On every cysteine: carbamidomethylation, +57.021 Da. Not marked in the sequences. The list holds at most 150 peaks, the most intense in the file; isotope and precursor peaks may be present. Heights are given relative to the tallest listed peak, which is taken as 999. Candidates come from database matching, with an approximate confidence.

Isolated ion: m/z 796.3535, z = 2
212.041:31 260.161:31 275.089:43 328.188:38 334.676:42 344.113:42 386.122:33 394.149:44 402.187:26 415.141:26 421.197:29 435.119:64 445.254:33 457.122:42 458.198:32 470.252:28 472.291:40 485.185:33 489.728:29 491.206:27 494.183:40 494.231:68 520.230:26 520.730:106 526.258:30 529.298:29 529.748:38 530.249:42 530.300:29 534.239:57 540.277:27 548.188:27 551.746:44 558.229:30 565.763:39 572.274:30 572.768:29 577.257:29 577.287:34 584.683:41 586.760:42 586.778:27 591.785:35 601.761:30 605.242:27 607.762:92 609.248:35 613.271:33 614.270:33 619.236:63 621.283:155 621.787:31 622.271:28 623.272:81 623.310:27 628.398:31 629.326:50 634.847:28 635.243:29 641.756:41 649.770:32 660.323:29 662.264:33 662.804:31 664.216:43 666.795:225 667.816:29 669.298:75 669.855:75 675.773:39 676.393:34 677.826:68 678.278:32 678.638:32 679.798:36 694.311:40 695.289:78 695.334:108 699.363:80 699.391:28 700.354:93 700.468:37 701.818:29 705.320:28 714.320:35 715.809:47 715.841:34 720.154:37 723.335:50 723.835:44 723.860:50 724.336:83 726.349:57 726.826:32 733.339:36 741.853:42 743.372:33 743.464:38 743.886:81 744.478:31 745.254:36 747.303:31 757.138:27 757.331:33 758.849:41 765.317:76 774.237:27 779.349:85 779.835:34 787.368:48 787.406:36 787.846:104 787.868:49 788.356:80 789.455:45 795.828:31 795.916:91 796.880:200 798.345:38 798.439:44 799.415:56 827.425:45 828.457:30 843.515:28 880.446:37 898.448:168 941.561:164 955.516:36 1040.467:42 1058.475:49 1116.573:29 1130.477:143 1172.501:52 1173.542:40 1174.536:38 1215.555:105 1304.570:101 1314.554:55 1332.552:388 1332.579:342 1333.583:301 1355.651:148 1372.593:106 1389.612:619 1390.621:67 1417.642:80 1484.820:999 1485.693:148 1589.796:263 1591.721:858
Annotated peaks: y2 +IQ 260.161, y4 +NC 534.239, y6 +AC 765.317, y11 1389.612, b8 898.448, b9 +C 1058.475, b9(2+) 529.748, b10 +N 1172.501, b10(2+) 586.760, b11 +C 1332.552, b12(2+) +I 723.335, y3-18 402.187, y11-17 1372.593, b8-18 880.446, b9-18 1040.467, b9-18(2+) 520.730, b11-18 1314.554, b12-18(2+) 714.320, parent-18(2+) 787.368, parent-17(2+) 787.846, int(CNC) 435.119, b9(2+)+i 530.249, b12(2+)+i 723.835, parent-18(2+)+i 787.868, y11+i 1390.621
Possible peptides:
#1 TTPDRQQACNCIQ (prob. 0.98)
Monoisotopic mass: 1590.6879 Da | Mass error: +2.9 ppm | Intensity explained: 21% | Bond coverage: 7 of 12 | Stretches of unproven order: P3-Q7

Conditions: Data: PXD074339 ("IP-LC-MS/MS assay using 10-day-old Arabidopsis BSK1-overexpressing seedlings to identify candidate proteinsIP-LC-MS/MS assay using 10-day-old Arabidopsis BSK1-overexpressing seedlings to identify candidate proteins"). This one is from Arabidopsis thaliana. Sample conditions: material: seedlings; time: 10 days; extract: anti-GFP immunoprecipitation. Protein digestion was performed with trypsin. Spectra were recorded on timsTOF Pro using CID fragmentation.